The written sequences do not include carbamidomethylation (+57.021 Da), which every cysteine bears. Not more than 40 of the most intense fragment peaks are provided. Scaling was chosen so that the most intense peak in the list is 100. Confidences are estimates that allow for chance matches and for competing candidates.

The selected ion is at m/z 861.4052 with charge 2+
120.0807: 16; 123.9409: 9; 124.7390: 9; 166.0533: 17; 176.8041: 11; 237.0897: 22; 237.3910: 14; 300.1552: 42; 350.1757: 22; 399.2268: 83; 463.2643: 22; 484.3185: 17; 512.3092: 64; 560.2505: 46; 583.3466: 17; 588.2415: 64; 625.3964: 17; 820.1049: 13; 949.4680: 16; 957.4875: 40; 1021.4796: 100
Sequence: SSFEHIPLWMM(+15.99)EAK 30%; or SSFEHIPLWM(+15.99)MEAK 30%; or other 40%
The fragments leave the site open.
Fragment ions for the leading candidate: 1021.4796: y8 | 588.2415: b5 | 957.4875: y8-CH4SO | 560.2505: a5 | 120.0807: imm. F

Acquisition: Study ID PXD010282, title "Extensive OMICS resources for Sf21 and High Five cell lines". Species listed for the study: Spodoptera frugiperda and Trichoplusia ni. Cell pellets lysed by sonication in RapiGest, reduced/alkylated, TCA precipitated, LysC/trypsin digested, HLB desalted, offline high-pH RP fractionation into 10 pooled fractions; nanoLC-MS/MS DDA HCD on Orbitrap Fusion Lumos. Sample details: strain: High Five; material: cells; extract: tryptic peptides, high pH reversed-phase prefractionated; method: MaxQuant Andromeda peak list, HCD FTMS. Digest: trypsin. The peak lists were processed by MaxQuant, which moves fragments of known charge to their 1+ m/z.